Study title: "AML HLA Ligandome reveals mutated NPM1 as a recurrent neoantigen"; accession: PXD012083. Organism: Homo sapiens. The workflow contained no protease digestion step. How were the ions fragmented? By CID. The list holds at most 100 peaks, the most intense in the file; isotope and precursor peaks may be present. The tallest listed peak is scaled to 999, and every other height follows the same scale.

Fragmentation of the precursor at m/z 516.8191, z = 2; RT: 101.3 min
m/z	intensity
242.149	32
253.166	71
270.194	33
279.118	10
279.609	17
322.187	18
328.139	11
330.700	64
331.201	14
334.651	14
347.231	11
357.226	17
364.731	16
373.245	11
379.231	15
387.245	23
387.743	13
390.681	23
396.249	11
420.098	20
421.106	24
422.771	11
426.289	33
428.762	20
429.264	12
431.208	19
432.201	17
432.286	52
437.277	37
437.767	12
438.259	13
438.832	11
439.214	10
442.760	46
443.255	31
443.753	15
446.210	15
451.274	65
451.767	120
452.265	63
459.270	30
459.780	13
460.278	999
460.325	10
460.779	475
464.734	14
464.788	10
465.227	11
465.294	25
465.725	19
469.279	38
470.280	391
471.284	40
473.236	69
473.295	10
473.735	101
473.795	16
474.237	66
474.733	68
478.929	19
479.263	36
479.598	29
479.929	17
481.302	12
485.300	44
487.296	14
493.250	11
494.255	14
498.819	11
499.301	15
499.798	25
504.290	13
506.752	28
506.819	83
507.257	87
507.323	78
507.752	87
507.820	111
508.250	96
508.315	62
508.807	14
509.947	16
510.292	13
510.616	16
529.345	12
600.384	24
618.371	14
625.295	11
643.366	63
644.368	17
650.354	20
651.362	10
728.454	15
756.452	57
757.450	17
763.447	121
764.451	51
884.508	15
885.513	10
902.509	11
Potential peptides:
#1 IRYARIQL: 0.99
Mods: none
Formula: C47H81N15O11
Error: -0.3 ppm
Intensity explained: 54%
Backbone bonds with an ion: 7 of 7
Measured neutral mass: 1031.624 Da
Interpreted peaks:
242.149: y2-H2O
253.166: b2-NH3
270.194: b2
322.187: b5-NH3(2+)
330.700: b5(2+)
331.201: b5(2+) isotope
373.245: y3
387.245: b6(2+)
442.760: b7-NH3(2+)
451.274: b7(2+)
451.767: y7-NH3(2+)
452.265: y7-NH3(2+) isotope
460.278: y7(2+)
460.779: y7(2+) isotope
504.290: b4
507.820: precursor-H2O(2+)
508.315: precursor-NH3(2+)
529.345: y4
600.384: y5
643.366: b5-NH3
644.368: b5-NH3 isotope
756.452: b6-NH3
757.450: b6-NH3 isotope
763.447: y6
764.451: y6 isotope
884.508: b7-NH3
885.513: b7-NH3 isotope
902.509: y7-NH3